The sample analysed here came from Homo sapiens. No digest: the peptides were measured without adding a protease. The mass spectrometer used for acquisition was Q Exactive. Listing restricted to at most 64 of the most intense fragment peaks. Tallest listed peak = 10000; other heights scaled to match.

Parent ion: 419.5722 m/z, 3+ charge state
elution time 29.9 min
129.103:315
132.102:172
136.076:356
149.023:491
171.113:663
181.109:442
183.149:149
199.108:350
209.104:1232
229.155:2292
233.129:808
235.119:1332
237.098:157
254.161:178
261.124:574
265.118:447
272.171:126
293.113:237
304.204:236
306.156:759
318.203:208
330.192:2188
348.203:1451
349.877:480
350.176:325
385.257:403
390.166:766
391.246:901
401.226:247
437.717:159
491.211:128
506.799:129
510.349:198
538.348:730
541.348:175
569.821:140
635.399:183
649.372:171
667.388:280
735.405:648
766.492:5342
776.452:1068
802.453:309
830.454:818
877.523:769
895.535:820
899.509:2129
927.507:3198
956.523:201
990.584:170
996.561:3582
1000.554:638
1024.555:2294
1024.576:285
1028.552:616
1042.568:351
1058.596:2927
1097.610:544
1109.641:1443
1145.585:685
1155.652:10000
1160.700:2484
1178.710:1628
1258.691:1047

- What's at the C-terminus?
  Leucine or isoleucine, written L/I.

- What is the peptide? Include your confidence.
  1. TPYEPKRGVPL: 0.99

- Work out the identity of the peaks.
  y10 at 1155.652 | y7 at 766.492 | y9 at 1058.596 | y2 at 229.155 | y8 at 895.535 | y8-H2O at 877.523 | int PYE at 390.166 | int PKRGV at 538.348 | a2 at 171.113 | a9 at 1000.554 | b9 at 1028.552 | Y immonium at 136.076 | b2 at 199.108 | int PKRGVP at 635.399 | y5 at 541.348 | y1 at 132.102 | y10-NH3^2 at 569.821 | b4 at 491.211

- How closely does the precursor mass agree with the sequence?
  The calculated value is m/z 419.5714, and the resulting error is +1.8 ppm.

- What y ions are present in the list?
  y1, y2, y5, y7, y8, y9 and y10.

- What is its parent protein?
  Dihydropyrimidine dehydrogenase [NADP(+)] (DPYD, Q12882), residues 1009 to 1019.

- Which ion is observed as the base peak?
  Ion: y10. m/z: 1155.652. Corresponds to the last 10 residues (PYEPKRGVPL), charge 1+.